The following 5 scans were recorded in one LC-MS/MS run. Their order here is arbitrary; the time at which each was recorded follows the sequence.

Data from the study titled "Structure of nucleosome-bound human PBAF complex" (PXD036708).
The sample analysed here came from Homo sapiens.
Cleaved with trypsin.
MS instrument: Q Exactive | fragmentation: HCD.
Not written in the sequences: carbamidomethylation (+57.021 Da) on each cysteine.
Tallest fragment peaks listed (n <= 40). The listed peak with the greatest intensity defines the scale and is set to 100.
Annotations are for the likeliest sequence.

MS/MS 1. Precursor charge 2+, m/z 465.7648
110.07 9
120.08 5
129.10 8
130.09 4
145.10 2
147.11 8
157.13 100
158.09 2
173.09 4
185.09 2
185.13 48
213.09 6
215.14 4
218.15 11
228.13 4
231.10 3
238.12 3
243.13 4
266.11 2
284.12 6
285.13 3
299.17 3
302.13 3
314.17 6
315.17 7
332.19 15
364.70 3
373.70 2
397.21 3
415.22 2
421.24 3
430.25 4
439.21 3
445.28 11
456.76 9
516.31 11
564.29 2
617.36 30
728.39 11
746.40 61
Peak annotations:
y1	147.11
y2	218.15
y3	332.19
y4	445.28
y5	516.31
y6	617.36
y7	746.40
y7(2+)	373.70
y8(2+)	430.25
b2	185.13
b3	314.17
b4	415.22
y1-18	129.10
y1-17	130.09
y3-17	315.17
y7-18	728.39
y7-18(2+)	364.70
y8-18(2+)	421.24
b4-18	397.21
a2	157.13
precursor-18(2+)	456.76
int TA-28	145.10
int TA	173.09
int ET-18	213.09
int LE-28	215.14
int LN	228.13
int ET	231.10
int LE	243.13
int ETA-18	284.12
int ALN	299.17
int ETA	302.13
Candidate sequences:
#1 ALETALNAK | secure
Recorded at 49.2 min

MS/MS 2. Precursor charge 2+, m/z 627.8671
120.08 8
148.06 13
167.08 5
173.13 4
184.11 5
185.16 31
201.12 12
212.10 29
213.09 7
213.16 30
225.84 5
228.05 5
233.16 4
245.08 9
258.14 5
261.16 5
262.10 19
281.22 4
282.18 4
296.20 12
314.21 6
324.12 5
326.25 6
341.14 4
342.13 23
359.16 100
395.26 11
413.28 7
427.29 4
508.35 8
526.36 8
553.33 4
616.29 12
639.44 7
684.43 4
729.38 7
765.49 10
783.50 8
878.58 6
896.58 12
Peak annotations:
y1	148.06
y2	262.10
y3	359.16
y6	616.29
y7	729.38
b2	213.16
b3	326.25
b4	413.28
b5	526.36
b6	639.44
b8	783.50
b9	896.58
y2-17	245.08
y3-18	341.14
y3-17	342.13
b4-18	395.26
b5-18	508.35
b8-18	765.49
a2	185.16
int LS-28	173.13
int PN-28	184.11
int LS	201.12
int PN	212.10
int LSG	258.14
int LSL-18	296.20
int LSL	314.21
int LSLL	427.29
Candidate sequences:
#1 LVLSLLSGLPNE | secure
Recorded at 111.6 min

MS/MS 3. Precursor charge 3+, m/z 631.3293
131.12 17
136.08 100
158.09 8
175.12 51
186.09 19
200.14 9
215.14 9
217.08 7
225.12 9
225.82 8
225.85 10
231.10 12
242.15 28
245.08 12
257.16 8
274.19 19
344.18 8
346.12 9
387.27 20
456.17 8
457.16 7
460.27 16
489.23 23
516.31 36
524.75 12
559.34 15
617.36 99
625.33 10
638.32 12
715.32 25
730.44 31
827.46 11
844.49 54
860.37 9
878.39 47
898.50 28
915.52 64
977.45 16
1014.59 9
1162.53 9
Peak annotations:
y1	175.12
y2	274.19
y3	387.27
y4	516.31
y5	617.36
y6	730.44
y7	844.49
y8	915.52
y9	1014.59
b2	242.15
b6	715.32
b7	878.39
b8	977.45
b10	1162.53
y1-17	158.09
y2-17	257.16
y7-17	827.46
y8-17	898.50
b2-17	225.12
precursor-18(3+)	625.33
int AN	186.09
int LT	215.14
int TD	217.08
int TE	231.10
int DE	245.08
int LTE	344.18
int TDE	346.12
immonium Y	136.08
Candidate sequences:
#1 LQQTDEYVANLTELVR | secure
Recorded at 85.8 min

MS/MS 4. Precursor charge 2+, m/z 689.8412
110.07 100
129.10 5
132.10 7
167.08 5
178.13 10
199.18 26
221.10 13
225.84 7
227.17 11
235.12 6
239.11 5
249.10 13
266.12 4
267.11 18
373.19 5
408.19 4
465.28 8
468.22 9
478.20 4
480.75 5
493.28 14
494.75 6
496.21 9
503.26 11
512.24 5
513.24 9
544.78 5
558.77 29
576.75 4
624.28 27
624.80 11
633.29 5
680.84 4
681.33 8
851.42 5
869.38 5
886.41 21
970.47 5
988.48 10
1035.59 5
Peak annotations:
y1	132.10
y8	886.41
y9(2+)	512.24
y10(2+)	576.75
b2	227.17
b4	493.28
b8	851.42
b9	988.48
b9(2+)	494.75
b10(2+)	558.77
y3-18	373.19
y8-17	869.38
b9-18	970.47
a2	199.18
a4	465.28
precursor-17(2+)	681.33
int HP	235.12
int EH-28	239.11
int EH-18	249.10
int HQ	266.12
int EH	267.11
int PSSSH	496.21
immonium H	110.07
Candidate sequences:
#1 LIEHPSSSHQML | secure
Recorded at 27.2 min

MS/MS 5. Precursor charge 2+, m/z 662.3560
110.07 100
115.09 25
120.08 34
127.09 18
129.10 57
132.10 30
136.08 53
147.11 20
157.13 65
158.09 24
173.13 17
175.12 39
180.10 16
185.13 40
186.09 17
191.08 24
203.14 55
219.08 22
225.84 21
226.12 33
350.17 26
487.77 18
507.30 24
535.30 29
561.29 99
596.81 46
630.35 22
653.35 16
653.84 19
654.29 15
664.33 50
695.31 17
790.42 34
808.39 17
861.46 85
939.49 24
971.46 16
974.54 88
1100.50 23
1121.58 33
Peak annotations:
y1	132.10
y2	203.14
y3	350.17
b2	185.13
b5	535.30
b8	790.42
b9	861.46
b10	974.54
b10(2+)	487.77
b11	1121.58
b11(2+)	561.29
b12(2+)	596.81
a2	157.13
a5	507.30
precursor-18(2+)	653.35
precursor-17(2+)	653.84
int M[+15.9949]A-28	191.08
int M[+15.9949]A	219.08
immonium H	110.07
Candidate sequences:
#1 AIVNHPSAALM[+15.9949]AL | secure
Recorded at 58.4 min